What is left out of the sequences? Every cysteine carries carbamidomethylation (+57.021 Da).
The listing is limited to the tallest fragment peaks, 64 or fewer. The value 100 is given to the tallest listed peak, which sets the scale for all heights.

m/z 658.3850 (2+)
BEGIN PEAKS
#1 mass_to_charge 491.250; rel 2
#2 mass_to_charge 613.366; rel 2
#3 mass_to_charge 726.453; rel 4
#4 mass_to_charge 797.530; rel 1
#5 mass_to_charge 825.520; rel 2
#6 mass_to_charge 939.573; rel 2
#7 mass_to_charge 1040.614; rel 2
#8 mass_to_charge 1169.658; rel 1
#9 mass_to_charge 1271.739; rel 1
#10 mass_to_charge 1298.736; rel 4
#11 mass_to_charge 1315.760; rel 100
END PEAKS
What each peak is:
m/z 491.250: y4
m/z 613.366: b5
m/z 726.453: b6 +I
m/z 825.520: b7 +V
m/z 939.573: b8 +N
m/z 1040.614: b9 +T
m/z 1169.658: b10 +E
m/z 797.530: a7
m/z 1315.760: prec
Putative peptide: LRETLIVNTEK (fairly high)
Mods: none | Elemental formula: C57H102N16O19 | Matched intensity: 95%

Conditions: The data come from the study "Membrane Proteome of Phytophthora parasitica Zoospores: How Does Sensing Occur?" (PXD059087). The sample is from Phytophthora nicotianae. Sample conditions: material: zoospore flagella membrane fraction; time: zoospore stage; medium: V8 liquid medium, then 2% water agar for 7 days, zoospores released in water; extract: membrane-enriched (Mem-PER), SDS-PAGE gel band in-gel tryptic digest. The peptides result from digestion with trypsin. The peptides were measured on timsTOF Pro.